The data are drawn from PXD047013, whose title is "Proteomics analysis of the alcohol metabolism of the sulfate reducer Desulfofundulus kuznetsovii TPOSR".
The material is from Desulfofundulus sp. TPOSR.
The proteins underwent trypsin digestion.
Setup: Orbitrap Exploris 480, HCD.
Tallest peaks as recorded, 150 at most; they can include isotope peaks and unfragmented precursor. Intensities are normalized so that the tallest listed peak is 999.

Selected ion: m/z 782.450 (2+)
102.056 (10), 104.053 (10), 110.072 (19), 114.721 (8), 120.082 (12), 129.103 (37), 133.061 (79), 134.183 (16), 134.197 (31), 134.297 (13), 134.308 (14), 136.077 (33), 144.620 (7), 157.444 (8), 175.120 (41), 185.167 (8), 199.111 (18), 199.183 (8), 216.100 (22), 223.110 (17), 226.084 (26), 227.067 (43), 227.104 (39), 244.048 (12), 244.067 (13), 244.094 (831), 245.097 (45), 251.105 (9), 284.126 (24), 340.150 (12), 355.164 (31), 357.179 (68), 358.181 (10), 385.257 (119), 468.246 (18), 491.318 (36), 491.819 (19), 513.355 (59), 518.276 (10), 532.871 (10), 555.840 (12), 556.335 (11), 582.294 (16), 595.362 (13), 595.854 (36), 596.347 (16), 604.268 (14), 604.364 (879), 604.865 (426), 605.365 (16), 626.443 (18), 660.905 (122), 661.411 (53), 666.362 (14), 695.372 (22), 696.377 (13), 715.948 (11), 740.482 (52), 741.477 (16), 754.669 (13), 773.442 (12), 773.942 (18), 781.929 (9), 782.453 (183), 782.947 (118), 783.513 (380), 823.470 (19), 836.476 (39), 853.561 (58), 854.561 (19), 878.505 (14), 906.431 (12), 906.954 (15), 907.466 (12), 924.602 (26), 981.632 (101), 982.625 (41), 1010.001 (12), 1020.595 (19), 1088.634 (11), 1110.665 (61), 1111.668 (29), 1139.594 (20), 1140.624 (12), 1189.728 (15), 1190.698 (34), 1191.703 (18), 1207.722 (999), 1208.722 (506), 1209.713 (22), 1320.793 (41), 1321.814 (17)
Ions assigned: y1 +R (175.120) | y3 +PI (385.257) | y4 +K (513.355) | y5 +I (626.443) | y6 +N (740.482) | y7 +L (853.561) | y8 +A (924.602) | y9 +G (981.632) | y9²⁺ (491.318) | y10 +E (1110.665) | y10²⁺ (555.840) | y11 +P (1207.722) | y11²⁺ (604.364) | y12 +I (1320.793) | y12²⁺ (660.905) | b2 +DQ (244.094) | b3 +I (357.179) | y11-H2O (1189.728) | y11-NH3 (1190.698) | y11-H2O²⁺ (595.362) | y11-NH3²⁺ (595.854) | b2-H2O (226.084) | b2-NH3 (227.067) | b3-NH3 (340.150) | a2 (216.100) | precursor-H2O²⁺ (773.442) | precursor-NH3²⁺ (773.942) | precursor²⁺ (782.453) | int(PE-CO) (199.111) | int(PE) (227.104) | int(PEG) (284.126) | int(PEGA) (355.164) | int(QIPE) (468.246) | int(PEGALN) (582.294) | immonium E (102.056) | b2 iso1 (245.097) | b3 iso1 (358.181) | y9²⁺ iso1 (491.819) | y11²⁺ iso1 (604.865) | y11²⁺ iso2 (605.365) | y12²⁺ iso1 (661.411) | y7 iso1 (854.561) | y10 iso1 (1111.668) | y11-NH3 iso1 (1191.703) | y11 iso1 (1208.722)
Peptide call: DQIPEGALNIKPIR (0.99)
PTMs: none
Share of listed intensity explained: 80%
Bond coverage: 11 of 13
Order not shown by the fragments: D1-Q2, P12-I13